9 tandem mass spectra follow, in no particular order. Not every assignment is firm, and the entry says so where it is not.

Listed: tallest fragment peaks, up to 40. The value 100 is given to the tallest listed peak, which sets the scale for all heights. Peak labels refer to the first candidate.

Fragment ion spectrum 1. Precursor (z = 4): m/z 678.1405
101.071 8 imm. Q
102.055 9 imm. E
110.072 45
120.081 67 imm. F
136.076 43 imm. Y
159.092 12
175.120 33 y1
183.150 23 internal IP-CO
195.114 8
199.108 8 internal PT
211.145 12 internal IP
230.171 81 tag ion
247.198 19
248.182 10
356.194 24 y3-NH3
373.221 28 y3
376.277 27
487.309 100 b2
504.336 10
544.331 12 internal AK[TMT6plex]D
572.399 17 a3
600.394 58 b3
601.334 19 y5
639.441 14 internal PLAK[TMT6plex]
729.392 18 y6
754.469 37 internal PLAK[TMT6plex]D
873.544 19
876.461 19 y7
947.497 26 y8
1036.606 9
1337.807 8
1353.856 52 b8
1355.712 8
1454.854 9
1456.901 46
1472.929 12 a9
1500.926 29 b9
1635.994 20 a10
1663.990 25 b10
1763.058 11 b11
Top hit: K[TMT6plex]EIPLAK[TMT6plex]DFYVAFQDLPTR
Certainty: 0.95
Also possible: [TMT6plex]-KEIPLAK[TMT6plex]DFYVAFQDLPTR - 0.05
Too few site-determining ions to place the modification firmly.
Elemental formula: C122[13C]8H203N27[15N]2O33 | Monoisotopic mass: 2708.5307 Da | Source protein: DNA replication licensing factor MCM6 (MCM6, Q14566) | Residues: 102-120 | Taxon: Homo sapiens | Measured neutral mass: 2708.533 Da

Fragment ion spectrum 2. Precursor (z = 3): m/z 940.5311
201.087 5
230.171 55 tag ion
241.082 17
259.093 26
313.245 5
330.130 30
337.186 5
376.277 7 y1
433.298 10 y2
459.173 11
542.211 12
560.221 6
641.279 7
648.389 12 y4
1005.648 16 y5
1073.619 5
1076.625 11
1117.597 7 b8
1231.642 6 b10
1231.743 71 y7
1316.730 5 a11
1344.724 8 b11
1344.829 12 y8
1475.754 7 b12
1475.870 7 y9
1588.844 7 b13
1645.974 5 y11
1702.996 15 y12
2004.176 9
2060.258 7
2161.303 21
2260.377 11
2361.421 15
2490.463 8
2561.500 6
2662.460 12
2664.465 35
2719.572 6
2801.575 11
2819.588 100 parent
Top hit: [TMT6plex]-SAAETVTK[Succinyl]GGIMLPEK[TMT6plex]SQGK[TMT6plex]
Certainty: 0.65
Also possible: none found
Measured neutral mass: 2818.571 Da

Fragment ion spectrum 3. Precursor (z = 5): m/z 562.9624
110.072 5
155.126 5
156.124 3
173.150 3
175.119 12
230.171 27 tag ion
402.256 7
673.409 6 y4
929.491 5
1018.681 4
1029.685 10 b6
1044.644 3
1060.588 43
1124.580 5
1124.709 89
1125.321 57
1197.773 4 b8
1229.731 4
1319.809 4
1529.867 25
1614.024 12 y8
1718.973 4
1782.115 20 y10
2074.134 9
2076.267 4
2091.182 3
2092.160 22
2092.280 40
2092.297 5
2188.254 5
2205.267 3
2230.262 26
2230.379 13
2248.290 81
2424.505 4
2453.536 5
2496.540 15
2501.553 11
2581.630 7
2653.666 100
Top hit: AAATK[TMT6plex]K[TMT6plex]PAPEK[TMT6plex]K[TMT6plex]PAEK[TMT6plex]
Certainty: 0.60
Also possible: none found
Measured neutral mass: 2809.776 Da

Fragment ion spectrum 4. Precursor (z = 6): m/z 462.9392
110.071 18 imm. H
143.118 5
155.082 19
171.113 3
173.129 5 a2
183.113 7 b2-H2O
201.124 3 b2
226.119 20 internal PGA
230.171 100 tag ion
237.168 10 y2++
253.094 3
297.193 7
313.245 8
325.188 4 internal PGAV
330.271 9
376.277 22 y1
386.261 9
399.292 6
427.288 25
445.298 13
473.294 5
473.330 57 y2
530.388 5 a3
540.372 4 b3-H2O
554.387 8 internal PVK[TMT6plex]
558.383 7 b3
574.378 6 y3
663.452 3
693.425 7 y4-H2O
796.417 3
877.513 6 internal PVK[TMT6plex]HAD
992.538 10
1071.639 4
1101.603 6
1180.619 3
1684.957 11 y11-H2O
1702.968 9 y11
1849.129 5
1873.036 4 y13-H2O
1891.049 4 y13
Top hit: ISK[TMT6plex]PGAVSTPVK[TMT6plex]HADDHTPK[TMT6plex]
Certainty: 0.90
Also possible: none found
Elemental formula: C115[13C]12H209N30[15N]3O35 | Monoisotopic mass: 2771.5902 Da | Source protein: Tight junction protein 1 (TJP1, Q07157) | Residues: 346-365 | Taxon: Homo sapiens | Measured neutral mass: 2771.592 Da

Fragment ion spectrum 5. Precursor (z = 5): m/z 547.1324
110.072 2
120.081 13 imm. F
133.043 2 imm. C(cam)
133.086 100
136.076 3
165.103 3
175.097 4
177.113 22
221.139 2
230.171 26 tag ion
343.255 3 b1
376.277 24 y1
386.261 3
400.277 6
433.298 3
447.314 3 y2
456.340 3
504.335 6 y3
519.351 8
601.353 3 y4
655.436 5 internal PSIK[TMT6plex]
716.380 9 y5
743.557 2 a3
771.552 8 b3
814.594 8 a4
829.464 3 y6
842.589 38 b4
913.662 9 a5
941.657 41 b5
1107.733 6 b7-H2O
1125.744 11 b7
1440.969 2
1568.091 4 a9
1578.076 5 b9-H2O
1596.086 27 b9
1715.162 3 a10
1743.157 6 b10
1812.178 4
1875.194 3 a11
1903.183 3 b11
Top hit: [TMT6plex]-IK[TMT6plex]AAVPSIK[TMT6plex]FC[Carbamidomethyl]LDN[Ammonia-loss]GAK[TMT6plex]
Certainty: 0.75
Also possible: none found
Measured neutral mass: 2730.626 Da

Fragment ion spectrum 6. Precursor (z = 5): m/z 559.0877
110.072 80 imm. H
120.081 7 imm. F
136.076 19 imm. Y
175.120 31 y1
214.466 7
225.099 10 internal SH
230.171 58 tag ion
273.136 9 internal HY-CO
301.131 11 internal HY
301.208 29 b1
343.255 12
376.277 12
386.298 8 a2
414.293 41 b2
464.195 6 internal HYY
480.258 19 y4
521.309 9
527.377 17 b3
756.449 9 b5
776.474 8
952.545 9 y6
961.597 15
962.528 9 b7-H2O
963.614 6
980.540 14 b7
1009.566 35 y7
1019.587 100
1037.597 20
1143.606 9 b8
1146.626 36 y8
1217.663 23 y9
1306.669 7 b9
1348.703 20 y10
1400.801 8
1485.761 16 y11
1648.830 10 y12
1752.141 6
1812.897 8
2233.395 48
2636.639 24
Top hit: [TMT6plex]-ALLNN[Deamidated]SHYYHMAHGK[TMT6plex]DFASR
Certainty: 0.75
Also possible: [TMT6plex]-ALLN[Deamidated]NSHYYHMAHGK[TMT6plex]DFASR - 0.25
Too few site-determining ions to place the modification firmly.
Source protein: Dihydrolipoyl dehydrogenase, mitochondrial (DLD, P09622) | Residues: 90-109 | Taxon: Homo sapiens | Measured neutral mass: 2790.402 Da

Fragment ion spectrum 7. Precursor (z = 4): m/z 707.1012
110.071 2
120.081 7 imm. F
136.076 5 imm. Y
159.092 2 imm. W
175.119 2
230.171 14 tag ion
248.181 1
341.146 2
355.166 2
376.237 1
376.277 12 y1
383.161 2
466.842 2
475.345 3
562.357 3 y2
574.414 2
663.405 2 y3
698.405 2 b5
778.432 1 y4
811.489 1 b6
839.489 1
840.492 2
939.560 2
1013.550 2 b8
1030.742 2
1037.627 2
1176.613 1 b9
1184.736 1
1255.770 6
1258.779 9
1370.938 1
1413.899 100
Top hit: K[TMT6plex]PGADLSDYFNYGFNEDTWK[TMT6plex]
Certainty: 0.75
Also possible: [TMT6plex]-KPGADLSDYFNYGFNEDTWK[TMT6plex] - 0.15
Too few site-determining ions to place the modification firmly.
Source protein: Pre-mRNA 3'-end-processing factor FIP1 (FIP1L1, Q6UN15) | Residues: 167-186 | Taxon: Homo sapiens | Measured neutral mass: 2824.376 Da

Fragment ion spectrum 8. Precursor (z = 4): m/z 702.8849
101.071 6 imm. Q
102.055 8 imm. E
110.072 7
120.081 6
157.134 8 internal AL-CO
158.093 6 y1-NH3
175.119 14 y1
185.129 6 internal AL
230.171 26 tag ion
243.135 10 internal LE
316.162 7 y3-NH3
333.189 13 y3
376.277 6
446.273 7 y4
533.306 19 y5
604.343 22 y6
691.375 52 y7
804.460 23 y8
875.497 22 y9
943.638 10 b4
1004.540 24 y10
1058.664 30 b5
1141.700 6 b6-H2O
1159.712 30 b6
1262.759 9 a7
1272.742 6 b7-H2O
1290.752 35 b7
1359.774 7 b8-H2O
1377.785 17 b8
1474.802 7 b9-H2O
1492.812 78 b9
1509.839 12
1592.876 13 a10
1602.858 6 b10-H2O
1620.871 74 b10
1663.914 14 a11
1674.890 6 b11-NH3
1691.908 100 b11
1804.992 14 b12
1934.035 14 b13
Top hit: K[TMT6plex]VEK[TMT6plex]DTMSDQALEALSASLGTR
Certainty: 0.99
Also possible: none found
Elemental formula: C113[13C]8H208N30[15N]2O41S | Monoisotopic mass: 2807.5105 Da | Source protein: Calpastatin (CAST, P20810) | Residues: 280-301 | Taxon: Homo sapiens | Measured neutral mass: 2807.510 Da

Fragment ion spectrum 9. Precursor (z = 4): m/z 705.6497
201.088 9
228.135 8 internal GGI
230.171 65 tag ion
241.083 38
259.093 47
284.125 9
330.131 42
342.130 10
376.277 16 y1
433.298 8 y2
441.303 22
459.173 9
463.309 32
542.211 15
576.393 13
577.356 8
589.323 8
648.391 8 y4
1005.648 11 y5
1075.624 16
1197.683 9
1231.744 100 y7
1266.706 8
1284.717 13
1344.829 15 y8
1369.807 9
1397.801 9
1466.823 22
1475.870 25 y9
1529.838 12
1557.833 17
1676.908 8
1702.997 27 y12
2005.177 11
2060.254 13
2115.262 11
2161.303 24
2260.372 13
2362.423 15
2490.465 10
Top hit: [TMT6plex]-SAAETVTK[Succinyl]GGIMLPEK[TMT6plex]SQGK[TMT6plex]
Certainty: 0.35
Also possible: none found
Measured neutral mass: 2818.570 Da

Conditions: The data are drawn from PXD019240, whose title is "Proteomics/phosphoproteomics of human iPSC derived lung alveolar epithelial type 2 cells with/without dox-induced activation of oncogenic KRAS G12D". The sample is from Homo sapiens. Protease used: trypsin. These spectra were measured on Q Exactive HF-X. Peaks come from MaxQuant's processed lists, in which most multiply charged fragments are given as 1+.